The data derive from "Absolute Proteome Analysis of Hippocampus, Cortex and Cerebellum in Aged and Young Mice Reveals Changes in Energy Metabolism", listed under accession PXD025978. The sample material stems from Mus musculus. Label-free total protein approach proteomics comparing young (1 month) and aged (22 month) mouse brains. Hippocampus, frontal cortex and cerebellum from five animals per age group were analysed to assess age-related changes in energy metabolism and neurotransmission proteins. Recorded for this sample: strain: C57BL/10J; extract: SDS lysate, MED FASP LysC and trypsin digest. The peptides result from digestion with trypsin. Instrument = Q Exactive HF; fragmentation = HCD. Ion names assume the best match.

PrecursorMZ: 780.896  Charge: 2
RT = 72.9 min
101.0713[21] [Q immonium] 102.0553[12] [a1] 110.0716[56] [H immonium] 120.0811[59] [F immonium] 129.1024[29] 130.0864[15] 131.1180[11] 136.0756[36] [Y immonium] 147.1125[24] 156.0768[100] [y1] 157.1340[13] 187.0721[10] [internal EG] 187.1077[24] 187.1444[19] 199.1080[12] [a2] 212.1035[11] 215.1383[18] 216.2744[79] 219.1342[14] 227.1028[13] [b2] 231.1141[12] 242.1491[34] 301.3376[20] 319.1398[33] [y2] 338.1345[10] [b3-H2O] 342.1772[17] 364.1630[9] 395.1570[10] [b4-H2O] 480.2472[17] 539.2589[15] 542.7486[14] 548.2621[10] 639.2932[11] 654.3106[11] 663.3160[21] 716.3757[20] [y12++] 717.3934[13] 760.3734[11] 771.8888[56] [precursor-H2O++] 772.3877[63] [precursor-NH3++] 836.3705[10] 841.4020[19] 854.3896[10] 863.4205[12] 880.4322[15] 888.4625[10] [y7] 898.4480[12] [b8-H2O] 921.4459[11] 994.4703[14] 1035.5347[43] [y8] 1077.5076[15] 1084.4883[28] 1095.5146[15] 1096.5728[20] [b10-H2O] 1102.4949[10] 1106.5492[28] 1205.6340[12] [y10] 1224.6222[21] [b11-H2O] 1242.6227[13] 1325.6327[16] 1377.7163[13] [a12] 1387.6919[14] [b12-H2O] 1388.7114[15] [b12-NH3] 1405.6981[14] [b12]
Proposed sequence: EPEGIFSRVVQYH (0.99)
Mods: none; Chemical formula: C71H105N19O21; Calculated monoisotopic mass: 1559.7732 Da; Cleavages seen: 7 of 12; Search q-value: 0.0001; Protein match: Large ribosomal subunit protein bL20m (Mrpl20, Q9CQL4); Location: 137-149; Neutral mass: 1559.777 Da